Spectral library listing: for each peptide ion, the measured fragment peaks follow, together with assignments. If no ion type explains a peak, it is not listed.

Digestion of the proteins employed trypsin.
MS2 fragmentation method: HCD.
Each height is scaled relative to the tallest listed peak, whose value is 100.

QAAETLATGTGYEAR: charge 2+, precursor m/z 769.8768
(172.108 15) <a2>
(175.119 11) <y1>
(182.092 10) <b2-H2O>
(200.102 27) <b2>
(201.086 12) <internal AE>
(246.156 18) <y2>
(253.130 6) <b3-H2O>
(254.113 14) <b3-NH3>
(271.140 16) <b3>
(382.171 9) <b4-H2O>
(383.157 5) <b4-NH3>
(400.182 5) <b4>
(483.218 5) <b5-H2O>
(484.203 18) <b5-NH3>
(595.282 6) <y5>
(596.297 12) <b6-H2O>
(597.288 5) <b6-NH3>
(696.332 5) <y6>
(753.348 45) <y7>
(760.869 30) <precursor-H2O++>
(854.399 76) <y8>
(907.429 12) <y9-H2O>
(925.435 100) <y9>
(1038.516 50) <y10>
(1139.566 45) <y11>
(1268.606 26) <y12>
(1339.650 33) <y13>
Match probability: 99%